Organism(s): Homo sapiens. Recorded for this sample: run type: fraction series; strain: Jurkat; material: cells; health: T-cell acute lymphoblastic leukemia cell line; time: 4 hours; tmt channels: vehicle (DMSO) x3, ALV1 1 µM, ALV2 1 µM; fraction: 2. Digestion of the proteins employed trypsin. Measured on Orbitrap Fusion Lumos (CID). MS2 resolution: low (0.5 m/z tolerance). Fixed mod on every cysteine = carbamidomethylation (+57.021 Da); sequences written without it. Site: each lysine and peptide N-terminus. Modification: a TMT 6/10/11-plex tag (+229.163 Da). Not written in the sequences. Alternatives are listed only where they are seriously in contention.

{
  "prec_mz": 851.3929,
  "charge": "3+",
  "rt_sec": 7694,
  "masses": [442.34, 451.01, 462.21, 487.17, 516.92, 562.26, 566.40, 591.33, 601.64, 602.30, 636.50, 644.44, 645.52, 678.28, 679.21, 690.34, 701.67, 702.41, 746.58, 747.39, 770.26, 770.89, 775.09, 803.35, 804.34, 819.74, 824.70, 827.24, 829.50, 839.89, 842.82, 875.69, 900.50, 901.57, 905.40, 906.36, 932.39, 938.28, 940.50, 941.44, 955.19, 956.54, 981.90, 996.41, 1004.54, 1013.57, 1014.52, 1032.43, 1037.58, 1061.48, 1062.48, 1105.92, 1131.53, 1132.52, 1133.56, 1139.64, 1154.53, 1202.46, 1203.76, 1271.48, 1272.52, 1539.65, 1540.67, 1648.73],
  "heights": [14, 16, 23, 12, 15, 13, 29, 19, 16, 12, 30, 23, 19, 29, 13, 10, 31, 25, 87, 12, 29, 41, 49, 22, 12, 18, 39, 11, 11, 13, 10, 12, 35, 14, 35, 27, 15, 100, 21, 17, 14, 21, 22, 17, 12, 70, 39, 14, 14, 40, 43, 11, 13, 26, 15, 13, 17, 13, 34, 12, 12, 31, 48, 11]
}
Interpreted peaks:
m/z 462.21: y4
m/z 591.33: y5
m/z 678.28: y6
m/z 905.40: y8
m/z 1004.54: y9
m/z 1061.48: y10
m/z 1132.52: y11
m/z 875.69: y17++
m/z 932.39: y18++
m/z 690.34: b4
m/z 803.35: b5
m/z 1032.43: b7
m/z 1131.53: b8
m/z 1202.46: b9
m/z 746.58: b12++
m/z 775.09: b13++
m/z 824.70: b14++
m/z 938.28: b16++
m/z 981.90: b17++
m/z 1271.48: b10-H2O
m/z 1272.52: b10-NH3
m/z 679.21: y6 M+1
m/z 804.34: b5 M+1
m/z 1133.56: y11 M+1
Rank 1: DDDDINDVASMAGVNLSEESAR 99%
Formula: C99[13C]4H167N28[15N]O44S; Monoisotopic mass: 2551.1547 Da; Bonds covered: 12 of 21; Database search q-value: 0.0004; Organism: Homo sapiens; Neutral mass: 2551.157 Da; Residues whose order the peaks leave open: D1-D4, N6-D7, S10-M11, N15-L16, E19-R22